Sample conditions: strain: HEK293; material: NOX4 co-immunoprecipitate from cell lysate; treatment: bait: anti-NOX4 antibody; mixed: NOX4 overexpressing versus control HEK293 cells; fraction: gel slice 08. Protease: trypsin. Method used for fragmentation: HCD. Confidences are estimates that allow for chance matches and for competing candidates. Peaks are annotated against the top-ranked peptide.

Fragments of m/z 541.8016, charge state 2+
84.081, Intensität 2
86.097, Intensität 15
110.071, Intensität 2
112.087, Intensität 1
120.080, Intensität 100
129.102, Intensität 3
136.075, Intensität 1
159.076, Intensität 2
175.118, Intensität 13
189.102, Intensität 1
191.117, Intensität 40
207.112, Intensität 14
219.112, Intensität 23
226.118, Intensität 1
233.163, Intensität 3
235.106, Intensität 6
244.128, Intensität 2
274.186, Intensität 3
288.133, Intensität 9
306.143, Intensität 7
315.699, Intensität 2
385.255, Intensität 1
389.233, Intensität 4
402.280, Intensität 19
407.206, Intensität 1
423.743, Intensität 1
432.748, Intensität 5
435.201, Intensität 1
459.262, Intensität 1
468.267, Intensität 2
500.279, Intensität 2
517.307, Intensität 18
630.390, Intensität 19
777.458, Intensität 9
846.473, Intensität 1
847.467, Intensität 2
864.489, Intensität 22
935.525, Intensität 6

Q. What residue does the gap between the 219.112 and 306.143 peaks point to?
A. The gap equals 87.031 and corresponds to serine (S), which has a residue mass of 87.032.

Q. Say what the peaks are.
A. 175.118 = y1, 274.186 = y2, 402.280 = y3, 517.307 = y4, 630.390 = y5, 315.699 = y5^2, 777.458 = y6, 389.233 = y6^2, 864.489 = y7, 432.748 = y7^2, 935.525 = y8, 468.267 = y8^2, 219.112 = b2, 306.143 = b3, 385.255 = y3-NH3, 500.279 = y4-NH3, 846.473 = y7-H2O, 847.467 = y7-NH3, 423.743 = y7-H2O^2, 459.262 = y8-H2O^2, 288.133 = b3-H2O, 435.201 = b4-H2O, 191.117 = a2, 159.076 = AS internal, 207.112 = SF-CO internal, 235.106 = SF internal, 244.128 = DK internal, 84.081 = immonium K-NH3, 86.097 = immonium L/I, 112.087 = immonium R-NH3, 120.080 = immonium F

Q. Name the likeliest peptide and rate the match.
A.
1) FASFIDKVR	0.90

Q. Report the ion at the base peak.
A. m/z 120.080 = immonium F; the immonium ion of phenylalanine.

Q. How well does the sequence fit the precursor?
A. The computed m/z is 541.8033; the error is therefore -3.1 ppm.

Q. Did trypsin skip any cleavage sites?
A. 1 left uncut: after K7.

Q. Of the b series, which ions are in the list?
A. b2 and b3.